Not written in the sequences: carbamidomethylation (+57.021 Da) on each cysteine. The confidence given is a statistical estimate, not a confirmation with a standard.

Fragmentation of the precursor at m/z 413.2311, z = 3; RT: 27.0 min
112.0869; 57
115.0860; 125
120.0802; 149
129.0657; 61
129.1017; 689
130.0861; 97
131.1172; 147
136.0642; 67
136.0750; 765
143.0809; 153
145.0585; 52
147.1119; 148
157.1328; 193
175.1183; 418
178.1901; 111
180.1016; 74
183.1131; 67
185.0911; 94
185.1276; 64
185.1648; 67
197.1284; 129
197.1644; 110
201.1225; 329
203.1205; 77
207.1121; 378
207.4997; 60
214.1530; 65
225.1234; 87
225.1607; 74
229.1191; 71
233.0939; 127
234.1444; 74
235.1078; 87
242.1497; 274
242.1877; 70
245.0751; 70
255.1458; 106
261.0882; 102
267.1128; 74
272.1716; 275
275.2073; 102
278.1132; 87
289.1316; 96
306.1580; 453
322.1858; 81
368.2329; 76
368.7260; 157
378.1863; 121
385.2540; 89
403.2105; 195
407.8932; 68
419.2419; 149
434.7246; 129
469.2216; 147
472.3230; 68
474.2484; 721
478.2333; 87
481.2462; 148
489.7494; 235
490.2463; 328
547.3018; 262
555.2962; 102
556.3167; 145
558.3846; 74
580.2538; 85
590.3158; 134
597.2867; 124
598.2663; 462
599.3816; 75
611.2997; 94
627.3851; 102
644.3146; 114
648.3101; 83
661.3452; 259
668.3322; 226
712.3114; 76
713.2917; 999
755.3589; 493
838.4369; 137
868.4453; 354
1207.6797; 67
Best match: KLQLSGHAMPR
Confidence: high
Other candidates: none
Matched intensity: 32%; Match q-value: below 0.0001; Protein: Stromal interaction molecule 1 (STIM1, Q13586); Protein positions: 156-166; Species: Homo sapiens; Observed mass: 1236.671 Da
Peaks accounted for: immonium R-NH3 at 112.0869, y1 at 175.1183, b2-NH3 at 225.1607, y4-NH3^2 at 229.1191, b2 at 242.1877, y2-NH3 at 255.1458, y2 at 272.1716, y5^2 at 306.1580, y7^2 at 378.1863, y3 at 403.2105, y8^2 at 434.7246, y4 at 474.2484, y9-H2O^2 at 489.7494, y9-NH3^2 at 490.2463, y10^2 at 555.2962, y5 at 611.2997, b6 at 627.3851, y6 at 668.3322, y7 at 755.3589, y8 at 868.4453

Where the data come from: organism=Homo sapiens. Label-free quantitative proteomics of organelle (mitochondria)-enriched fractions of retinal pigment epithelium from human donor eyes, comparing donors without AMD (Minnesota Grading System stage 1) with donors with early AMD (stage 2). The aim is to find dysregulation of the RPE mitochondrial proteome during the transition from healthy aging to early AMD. Conditions of this sample: material: retinal pigment epithelium, organelle-enriched fraction; clinical group: early AMD (Minnesota Grading System stage 2). Digested with trypsin. The mass spectrometer was Orbitrap Fusion Lumos.